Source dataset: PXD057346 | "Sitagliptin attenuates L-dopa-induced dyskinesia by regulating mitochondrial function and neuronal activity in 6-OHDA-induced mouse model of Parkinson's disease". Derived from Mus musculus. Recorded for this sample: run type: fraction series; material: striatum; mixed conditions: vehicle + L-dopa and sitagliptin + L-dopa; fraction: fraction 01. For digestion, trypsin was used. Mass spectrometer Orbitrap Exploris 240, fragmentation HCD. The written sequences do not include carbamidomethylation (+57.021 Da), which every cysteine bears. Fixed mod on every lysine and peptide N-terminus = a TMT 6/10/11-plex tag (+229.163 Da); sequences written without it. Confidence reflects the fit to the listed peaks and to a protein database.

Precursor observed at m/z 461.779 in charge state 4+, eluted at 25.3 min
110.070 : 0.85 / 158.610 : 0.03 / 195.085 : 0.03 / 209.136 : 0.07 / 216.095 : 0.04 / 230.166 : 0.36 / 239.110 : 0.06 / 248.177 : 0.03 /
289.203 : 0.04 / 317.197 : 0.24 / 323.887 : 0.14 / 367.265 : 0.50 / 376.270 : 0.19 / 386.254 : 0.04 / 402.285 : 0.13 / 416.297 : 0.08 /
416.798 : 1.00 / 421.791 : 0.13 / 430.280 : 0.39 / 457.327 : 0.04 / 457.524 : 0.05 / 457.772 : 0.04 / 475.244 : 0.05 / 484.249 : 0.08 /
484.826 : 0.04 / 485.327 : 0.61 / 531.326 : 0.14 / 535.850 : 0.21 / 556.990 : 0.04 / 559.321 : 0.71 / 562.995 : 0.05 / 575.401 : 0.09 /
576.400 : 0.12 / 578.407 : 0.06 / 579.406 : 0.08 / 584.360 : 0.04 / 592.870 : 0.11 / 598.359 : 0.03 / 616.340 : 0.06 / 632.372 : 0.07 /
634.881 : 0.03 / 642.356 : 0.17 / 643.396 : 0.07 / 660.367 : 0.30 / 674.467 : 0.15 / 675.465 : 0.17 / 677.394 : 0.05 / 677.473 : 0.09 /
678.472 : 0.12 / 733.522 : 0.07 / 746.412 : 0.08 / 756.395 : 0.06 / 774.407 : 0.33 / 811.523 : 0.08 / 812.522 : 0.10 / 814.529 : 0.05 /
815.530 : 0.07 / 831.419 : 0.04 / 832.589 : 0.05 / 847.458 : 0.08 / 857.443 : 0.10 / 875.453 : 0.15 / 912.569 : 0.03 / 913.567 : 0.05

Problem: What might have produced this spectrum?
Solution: {"SLETNTHVKK": 0.99}

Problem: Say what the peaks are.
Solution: 376.270 (y1 +K), 733.522 (y2 +K), 367.265 (y2++), 832.589 (y3 +V), 416.798 (y3++), 485.327 (y4++ +H), 323.887 (y4+++), 535.850 (y5++ +T), 592.870 (y6++ +N), 643.396 (y7++ +T), 317.197 (b1 +S), 430.280 (b2 +L), 559.321 (b3 +E), 660.367 (b4 +T), 774.407 (b5 +N), 875.453 (b6 +T), 584.360 (y6-NH3++), 634.881 (y7-NH3++), 642.356 (b4-H2O), 756.395 (b5-H2O), 857.443 (b6-H2O), 289.203 (a1), 402.285 (a2), 531.326 (a3), 632.372 (a4), 746.412 (a5), 847.458 (a6), 457.524 (prec-NH3++++), 216.095 (internal TN), 239.110 (internal TH), 457.327 (internal VK), 110.070 (imm. H), 230.166 (intact tag), 457.772 (prec-NH3++++ M+1)

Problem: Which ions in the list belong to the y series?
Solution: y1, y2, y3, y4, y5, y6 and y7.

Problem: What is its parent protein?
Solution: Tropomodulin-2 (Tmod2, Q9JKK7), residues 221 to 230.